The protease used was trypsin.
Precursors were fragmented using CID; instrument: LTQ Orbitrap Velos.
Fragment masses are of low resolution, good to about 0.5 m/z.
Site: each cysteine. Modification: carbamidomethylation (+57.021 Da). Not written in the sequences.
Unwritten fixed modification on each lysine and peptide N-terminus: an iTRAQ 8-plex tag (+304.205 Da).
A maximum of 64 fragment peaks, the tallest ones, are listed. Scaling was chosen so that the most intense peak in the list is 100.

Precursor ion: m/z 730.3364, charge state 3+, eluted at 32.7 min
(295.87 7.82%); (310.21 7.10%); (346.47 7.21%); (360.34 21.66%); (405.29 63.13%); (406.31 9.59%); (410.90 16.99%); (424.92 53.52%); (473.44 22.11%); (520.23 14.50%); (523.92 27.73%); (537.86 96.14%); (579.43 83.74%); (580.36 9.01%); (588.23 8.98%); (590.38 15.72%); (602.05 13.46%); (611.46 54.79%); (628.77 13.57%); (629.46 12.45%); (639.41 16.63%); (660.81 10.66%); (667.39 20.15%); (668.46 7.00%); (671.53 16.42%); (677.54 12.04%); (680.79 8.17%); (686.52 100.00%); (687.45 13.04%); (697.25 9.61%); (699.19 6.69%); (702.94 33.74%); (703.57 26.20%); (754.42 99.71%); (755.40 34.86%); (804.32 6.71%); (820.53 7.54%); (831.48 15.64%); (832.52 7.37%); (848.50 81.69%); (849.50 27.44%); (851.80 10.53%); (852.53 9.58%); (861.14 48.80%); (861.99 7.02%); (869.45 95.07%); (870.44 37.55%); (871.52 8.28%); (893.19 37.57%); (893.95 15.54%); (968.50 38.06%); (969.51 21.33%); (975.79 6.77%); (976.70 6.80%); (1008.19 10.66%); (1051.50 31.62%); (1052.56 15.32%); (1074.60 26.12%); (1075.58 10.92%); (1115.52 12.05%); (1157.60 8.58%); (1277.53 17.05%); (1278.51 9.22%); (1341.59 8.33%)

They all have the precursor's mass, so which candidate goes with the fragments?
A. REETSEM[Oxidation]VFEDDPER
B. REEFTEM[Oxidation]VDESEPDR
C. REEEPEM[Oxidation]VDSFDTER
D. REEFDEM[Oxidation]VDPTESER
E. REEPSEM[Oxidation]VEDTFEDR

The answer is C, REEEPEM[Oxidation]VDSFDTER.

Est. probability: 99%
Peak annotations: 295.87: b2(2+), 360.34: b3(2+), 405.29: y3, 406.31: y3+i, 424.92: b4(2+), 473.44: b5(2+), 520.23: y4, 537.86: b6(2+), 590.38: b2, 611.46: b7(2+), 660.81: b8(2+), 667.39: y5, 668.46: y5+i, 671.53: y11(2+), 754.42: y6, 755.40: y6+i, 820.53: a4, 831.48: b4-17, 832.52: b4-17+i, 848.50: b4, 849.50: b4+i, 869.45: y7, 870.44: y7+i, 893.19: b12(2+), 968.50: y8, 969.51: y8+i, 1008.19: b14(2+), 1074.60: b6, 1075.58: b6+i, 1115.52: y9, 1341.59: y11